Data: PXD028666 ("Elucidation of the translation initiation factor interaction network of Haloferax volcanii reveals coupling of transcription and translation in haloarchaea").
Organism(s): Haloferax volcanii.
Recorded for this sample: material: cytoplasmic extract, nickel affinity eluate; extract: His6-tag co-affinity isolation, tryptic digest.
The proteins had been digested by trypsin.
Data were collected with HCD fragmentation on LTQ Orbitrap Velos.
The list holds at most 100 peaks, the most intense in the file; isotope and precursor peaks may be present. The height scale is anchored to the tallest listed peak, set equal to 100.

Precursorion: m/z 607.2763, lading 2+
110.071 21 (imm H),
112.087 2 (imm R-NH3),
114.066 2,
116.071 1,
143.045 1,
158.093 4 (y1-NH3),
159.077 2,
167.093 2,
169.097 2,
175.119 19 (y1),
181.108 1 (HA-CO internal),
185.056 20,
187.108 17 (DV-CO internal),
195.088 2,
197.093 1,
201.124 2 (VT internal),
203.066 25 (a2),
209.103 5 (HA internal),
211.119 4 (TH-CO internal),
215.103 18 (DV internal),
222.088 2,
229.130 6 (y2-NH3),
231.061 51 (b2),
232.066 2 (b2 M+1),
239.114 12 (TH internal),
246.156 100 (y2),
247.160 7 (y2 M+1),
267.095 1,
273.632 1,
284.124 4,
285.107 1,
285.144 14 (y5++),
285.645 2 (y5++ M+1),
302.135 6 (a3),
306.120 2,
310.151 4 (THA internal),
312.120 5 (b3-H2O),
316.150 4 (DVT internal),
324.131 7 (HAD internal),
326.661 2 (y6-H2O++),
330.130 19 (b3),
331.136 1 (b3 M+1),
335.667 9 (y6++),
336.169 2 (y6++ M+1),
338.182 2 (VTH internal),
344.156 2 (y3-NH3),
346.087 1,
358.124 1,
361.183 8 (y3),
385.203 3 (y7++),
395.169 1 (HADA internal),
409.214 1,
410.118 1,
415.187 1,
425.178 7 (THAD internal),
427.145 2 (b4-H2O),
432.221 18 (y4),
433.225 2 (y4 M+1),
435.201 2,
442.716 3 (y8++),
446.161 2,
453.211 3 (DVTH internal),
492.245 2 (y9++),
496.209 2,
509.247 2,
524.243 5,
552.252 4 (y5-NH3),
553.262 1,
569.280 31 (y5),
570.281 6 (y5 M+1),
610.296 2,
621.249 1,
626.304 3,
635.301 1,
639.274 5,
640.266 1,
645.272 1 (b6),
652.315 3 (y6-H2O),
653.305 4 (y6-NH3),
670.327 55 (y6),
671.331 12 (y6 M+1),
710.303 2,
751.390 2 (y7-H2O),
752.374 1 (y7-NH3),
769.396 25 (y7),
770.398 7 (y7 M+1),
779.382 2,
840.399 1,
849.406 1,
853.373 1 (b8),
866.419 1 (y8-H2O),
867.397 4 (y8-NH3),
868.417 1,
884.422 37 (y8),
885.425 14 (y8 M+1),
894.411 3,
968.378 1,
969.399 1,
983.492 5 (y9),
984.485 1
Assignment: DDVDVTHADAR
Estimated probability: 0.99
Calculated mass: 1212.5371 Da; Mass error: +0.8 ppm; Explained intensity: 88%; Bonds covered: 9 of 10; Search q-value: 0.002; Neutral mass: 1212.538 Da; Residues whose order the peaks leave open: none